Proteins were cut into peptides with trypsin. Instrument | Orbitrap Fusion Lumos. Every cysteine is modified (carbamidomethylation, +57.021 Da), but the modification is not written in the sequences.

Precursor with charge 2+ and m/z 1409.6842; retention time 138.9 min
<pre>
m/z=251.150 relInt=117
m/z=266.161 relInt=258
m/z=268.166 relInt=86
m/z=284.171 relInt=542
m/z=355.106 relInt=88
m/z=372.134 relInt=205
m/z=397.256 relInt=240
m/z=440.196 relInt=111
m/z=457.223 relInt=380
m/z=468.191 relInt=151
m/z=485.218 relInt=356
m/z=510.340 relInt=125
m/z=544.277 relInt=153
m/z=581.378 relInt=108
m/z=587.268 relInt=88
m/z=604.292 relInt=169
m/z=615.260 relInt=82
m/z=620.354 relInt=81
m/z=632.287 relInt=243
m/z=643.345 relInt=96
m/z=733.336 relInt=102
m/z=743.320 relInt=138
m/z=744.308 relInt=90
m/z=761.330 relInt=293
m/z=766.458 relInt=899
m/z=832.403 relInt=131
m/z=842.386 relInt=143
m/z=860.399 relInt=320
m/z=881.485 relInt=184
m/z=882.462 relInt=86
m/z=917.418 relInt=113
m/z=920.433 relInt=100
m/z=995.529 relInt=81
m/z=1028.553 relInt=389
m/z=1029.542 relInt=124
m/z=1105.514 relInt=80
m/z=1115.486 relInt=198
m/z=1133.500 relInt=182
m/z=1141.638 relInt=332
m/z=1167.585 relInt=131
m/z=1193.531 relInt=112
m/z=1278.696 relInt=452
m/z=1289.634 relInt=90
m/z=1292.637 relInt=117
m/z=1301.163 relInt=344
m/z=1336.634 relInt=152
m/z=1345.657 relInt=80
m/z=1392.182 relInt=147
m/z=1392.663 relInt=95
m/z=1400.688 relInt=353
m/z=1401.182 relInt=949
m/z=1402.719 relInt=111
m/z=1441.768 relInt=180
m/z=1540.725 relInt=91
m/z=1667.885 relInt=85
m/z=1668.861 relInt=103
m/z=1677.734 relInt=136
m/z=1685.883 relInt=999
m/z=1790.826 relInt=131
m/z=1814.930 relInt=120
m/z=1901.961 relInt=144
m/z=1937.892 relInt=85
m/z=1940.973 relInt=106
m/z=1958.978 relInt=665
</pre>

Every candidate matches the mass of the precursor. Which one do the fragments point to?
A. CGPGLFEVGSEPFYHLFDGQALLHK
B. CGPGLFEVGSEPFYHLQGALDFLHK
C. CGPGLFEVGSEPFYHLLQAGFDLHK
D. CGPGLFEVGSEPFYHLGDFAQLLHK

Answer A: CGPGLFEVGSEPFYHLFDGQALLHK.

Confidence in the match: 0.99
Assignments: internal HL (251.150), y2-H2O (266.161), internal PGL (268.166), y2 (284.171), b4 (372.134), y3 (397.256), a5 (457.223), b5 (485.218), y4 (510.340), internal PGLFE (544.277), y5 (581.378), a6 (604.292), b6 (632.287), internal PGLFEV (643.345), a7 (733.336), b7-H2O (743.320), b7 (761.330), y7 (766.458), a8 (832.403), b8-H2O (842.386), b8 (860.399), y8 (881.485), b9 (917.418), y9 (1028.553), b11-H2O (1115.486), b11 (1133.500), y10 (1141.638), y20(2+) (1167.585), y11 (1278.696), y23(2+) (1301.163), b24(2+) (1336.634), prec-H2O(2+) (1400.688), prec-NH3(2+) (1401.182), y12 (1441.768), y14-H2O (1667.885), y14-NH3 (1668.861), b15 (1677.734), y14 (1685.883), b16 (1790.826), y15 (1814.930), y16 (1901.961), b17 (1937.892), y17-H2O (1940.973), y17 (1958.978)